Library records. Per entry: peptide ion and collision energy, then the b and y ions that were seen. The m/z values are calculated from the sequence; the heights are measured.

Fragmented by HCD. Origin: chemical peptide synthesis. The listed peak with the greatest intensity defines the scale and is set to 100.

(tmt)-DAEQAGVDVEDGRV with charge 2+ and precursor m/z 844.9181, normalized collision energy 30
	(331.2088, 100.0) <y(3)>
	(345.1971, 30.0) <b(1)>
	(416.2343, 12.0) <b(2)>
	(446.2358, 19.0) <y(4)>
	(545.2769, 36.0) <b(3)>
	(575.2784, 9.0) <y(5)>
	(673.3354, 24.0) <b(4)>
	(674.3468, 74.0) <y(6)>
	(744.3726, 20.0) <b(5)>
	(786.3786, 21.0) <b(13)^2>
	(789.3737, 7.0) <y(7)>
	(801.3940, 11.0) <b(6)>
	(900.4624, 14.0) <b(7)>
	(945.4636, 12.0) <y(9)>
	(1015.4894, 47.0) <b(8)>
	(1016.5007, 38.0) <y(10)>
	(1114.5577, 9.0) <b(9)>
	(1144.5593, 6.0) <y(11)>
	(1243.6003, 10.0) <b(10)>
	(1344.6390, 9.0) <y(13)>
	(1358.6273, 31.0) <b(11)>

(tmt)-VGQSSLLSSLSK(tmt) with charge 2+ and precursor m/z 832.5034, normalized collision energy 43
	(329.2386, 100.0) <b(1)>
	(376.2757, 89.0) <y(1)>
	(386.2601, 63.0) <b(2)>
	(463.3078, 90.0) <y(2)>
	(514.3187, 69.0) <b(3)>
	(576.3918, 32.0) <y(3)>
	(601.3507, 46.0) <b(4)>
	(663.4238, 40.0) <y(4)>
	(688.3827, 95.0) <b(5)>
	(750.4559, 62.0) <y(5)>
	(801.4668, 71.0) <b(6)>
	(863.5400, 28.0) <y(6)>
	(914.5508, 40.0) <b(7)>
	(976.6240, 9.0) <y(7)>
	(1001.5829, 23.0) <b(8)>
	(1063.6560, 9.0) <y(8)>
	(1088.6149, 14.0) <b(9)>
	(1150.6881, 8.0) <y(9)>
	(1335.7681, 9.0) <y(11)>

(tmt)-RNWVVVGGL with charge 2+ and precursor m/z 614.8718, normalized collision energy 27
	(132.1019, 11.0) <y(1)>
	(189.1234, 14.0) <y(2)>
	(246.1448, 17.0) <y(3)>
	(345.2133, 17.0) <y(4)>
	(386.2713, 3.0) <b(1)>
	(393.2346, 14.0) <b(4)^2>
	(442.7688, 52.0) <b(5)^2>
	(444.2816, 6.0) <y(5)>
	(492.3030, 100.0) <b(6)^2>
	(500.3142, 4.0) <b(2)>
	(520.8138, 46.0) <b(7)^2>
	(549.3245, 44.0) <b(8)^2>
	(686.3936, 3.0) <b(3)>
	(785.4620, 9.0) <b(4)>
	(884.5304, 16.0) <b(5)>
	(983.5988, 10.0) <b(6)>
	(1040.6202, 4.0) <b(7)>
	(1097.6417, 3.0) <b(8)>

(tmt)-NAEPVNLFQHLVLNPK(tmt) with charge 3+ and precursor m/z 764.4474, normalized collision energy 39
	(344.2131, 6.0) <b(1)>
	(376.2757, 24.0) <y(1)>
	(415.2502, 8.0) <b(2)>
	(473.3285, 100.0) <y(2)>
	(525.3371, 3.0) <y(7)^2>
	(544.2928, 51.0) <b(3)>
	(587.3714, 27.0) <y(3)>
	(641.3456, 5.0) <b(4)>
	(690.3671, 25.0) <b(10)^2>
	(700.4555, 29.0) <y(4)>
	(740.4140, 18.0) <b(5)>
	(746.9091, 12.0) <b(11)^2>
	(796.4434, 6.0) <b(12)^2>
	(799.5239, 30.0) <y(5)>
	(854.4570, 42.0) <b(6)>
	(912.6080, 17.0) <y(6)>
	(967.5410, 26.0) <b(7)>
	(1049.6669, 6.0) <y(7)>
	(1114.6094, 18.0) <b(8)>
	(1242.6680, 27.0) <b(9)>

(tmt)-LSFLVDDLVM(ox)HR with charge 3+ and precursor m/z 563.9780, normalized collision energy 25
	(175.1190, 9.0) <y(1)>
	(279.6445, 7.0) <y(4)^2>
	(312.1779, 15.0) <y(2)>
	(336.1865, 13.0) <y(5)^2>
	(393.7000, 27.0) <y(6)^2>
	(451.2134, 26.0) <y(7)^2>
	(459.2133, 24.0) <y(3)>
	(500.7477, 21.0) <y(8)^2>
	(558.2817, 61.0) <y(4)>
	(577.3547, 56.0) <b(3)>
	(671.3657, 15.0) <y(5)>
	(690.4388, 100.0) <b(4)>
	(786.3927, 18.0) <y(6)>
	(789.5072, 19.0) <b(5)>
	(901.4196, 43.0) <y(7)>
	(904.5341, 11.0) <b(6)>
	(1000.4880, 10.0) <y(8)>
	(1019.5611, 28.0) <b(7)>
	(1132.6451, 8.0) <b(8)>

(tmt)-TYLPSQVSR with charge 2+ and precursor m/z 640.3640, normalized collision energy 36
	(175.1190, 34.0) <y(1)>
	(262.1510, 5.0) <y(2)>
	(331.2179, 30.0) <b(1)>
	(361.2194, 2.0) <y(3)>
	(489.2780, 3.0) <y(4)>
	(494.2812, 49.0) <b(2)>
	(576.3100, 5.0) <y(5)>
	(607.3653, 100.0) <b(3)>
	(673.3628, 64.0) <y(6)>
	(786.4468, 24.0) <y(7)>
	(791.4501, 16.0) <b(5)>
	(919.5087, 33.0) <b(6)>
	(949.5101, 38.0) <y(8)>
	(1018.5771, 12.0) <b(7)>
	(1105.6091, 16.0) <b(8)>

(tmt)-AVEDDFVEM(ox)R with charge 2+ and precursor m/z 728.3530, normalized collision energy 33
	(175.1190, 31.0) <y(1)>
	(301.2073, 31.0) <b(1)>
	(322.1544, 18.0) <y(2)>
	(400.2757, 21.0) <b(2)>
	(529.3184, 14.0) <b(3)>
	(644.3453, 45.0) <b(4)>
	(697.3338, 18.0) <y(5)>
	(759.3722, 100.0) <b(5)>
	(812.3607, 6.0) <y(6)>
	(906.4406, 55.0) <b(6)>
	(1005.5090, 36.0) <b(7)>
	(1134.5516, 57.0) <b(8)>
	(1155.4987, 3.0) <y(9)>

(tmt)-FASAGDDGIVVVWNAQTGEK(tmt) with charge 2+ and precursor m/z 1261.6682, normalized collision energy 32
	(376.2757, 17.9) <y(1)>
	(377.2386, 9.9) <b(1)>
	(448.2757, 12.2) <b(2)>
	(505.3183, 3.5) <y(2)>
	(535.3077, 8.7) <b(3)>
	(562.3398, 14.1) <y(3)>
	(606.3448, 8.7) <b(4)>
	(663.3875, 16.3) <y(4)>
	(778.3933, 17.9) <b(6)>
	(791.4460, 8.0) <y(5)>
	(862.4832, 10.3) <y(6)>
	(893.4202, 28.9) <b(7)>
	(950.4417, 6.1) <b(8)>
	(976.5261, 12.5) <y(7)>
	(1063.5258, 13.1) <b(9)>
	(1162.5941, 32.1) <b(10)>
	(1261.6626, 100.0) <b(11)>
	(1360.7422, 14.7) <y(10)>
	(1459.8107, 3.8) <y(11)>
	(1546.8103, 1.3) <b(13)>
	(1629.9161, 2.9) <y(13)>
	(1660.8533, 0.6) <b(14)>
	(1744.9431, 1.6) <y(14)>

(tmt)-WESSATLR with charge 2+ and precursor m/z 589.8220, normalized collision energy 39
	(175.1190, 100.0) <y(1)>
	(288.2030, 8.2) <y(2)>
	(389.2507, 4.9) <y(3)>
	(416.2495, 16.4) <b(1)>
	(460.2878, 3.3) <y(4)>
	(545.2921, 14.8) <b(2)>
	(547.3198, 4.9) <y(5)>
	(632.3242, 8.2) <b(3)>
	(634.3519, 18.0) <y(6)>
	(719.3562, 16.4) <b(4)>
	(763.3945, 14.8) <y(7)>
	(790.3933, 19.7) <b(5)>
	(891.4410, 18.0) <b(6)>
	(1004.5250, 8.2) <b(7)>

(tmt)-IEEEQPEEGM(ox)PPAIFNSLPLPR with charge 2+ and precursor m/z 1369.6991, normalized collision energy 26
	(272.1717, 20.6) <y(2)>
	(343.2543, 14.7) <b(1)>
	(472.2969, 17.7) <b(2)>
	(482.3085, 38.2) <y(4)>
	(595.3926, 5.9) <y(5)>
	(601.3395, 20.6) <b(3)>
	(682.4246, 8.8) <y(6)>
	(730.3821, 41.2) <b(4)>
	(796.4676, 8.8) <y(7)>
	(858.4406, 100.0) <b(5)>
	(940.9824, 5.9) <y(17)^2>
	(943.5359, 17.7) <y(8)>
	(1056.6200, 8.8) <y(9)>
	(1084.5360, 14.7) <b(7)>
	(1213.5786, 26.5) <b(8)>
	(1224.7100, 5.9) <y(11)>
	(1270.6001, 5.9) <b(9)>
	(1321.7627, 64.7) <y(12)>
	(1417.6355, 41.2) <b(10)>
	(1525.8196, 17.7) <y(14)>
	(1654.8622, 2.9) <y(15)>
	(1880.9575, 8.8) <y(17)>

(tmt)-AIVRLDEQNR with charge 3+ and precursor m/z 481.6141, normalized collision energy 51
	(145.0846, 6.0) <y(2)^2>
	(175.1190, 43.0) <y(1)>
	(289.1619, 8.0) <y(2)>
	(301.2073, 100.0) <b(1)>
	(335.2341, 8.0) <b(4)^2>
	(414.2914, 71.0) <b(2)>
	(417.2205, 13.0) <y(3)>
	(449.2896, 16.0) <b(6)^2>
	(513.3598, 17.0) <b(3)>
	(513.8109, 1.0) <b(7)^2>
	(546.2631, 19.0) <y(4)>
	(661.2900, 8.0) <y(5)>
	(774.3741, 6.0) <y(6)>

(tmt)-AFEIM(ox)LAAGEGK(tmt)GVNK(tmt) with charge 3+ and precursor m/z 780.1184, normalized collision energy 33
	(301.2073, 66.7) <b(1)>
	(376.2757, 33.3) <y(1)>
	(448.2757, 33.3) <b(2)>
	(490.3187, 33.3) <y(2)>
	(530.8476, 100.0) <y(6)^2>
	(577.3184, 66.7) <b(3)>
	(623.8796, 66.7) <y(8)^2>
	(646.4086, 33.3) <y(4)>
	(659.3982, 66.7) <y(9)^2>
	(690.4024, 66.7) <b(4)>
	(694.9167, 66.7) <y(10)^2>
	(751.4587, 33.3) <y(11)^2>
	(1092.5961, 66.7) <b(8)>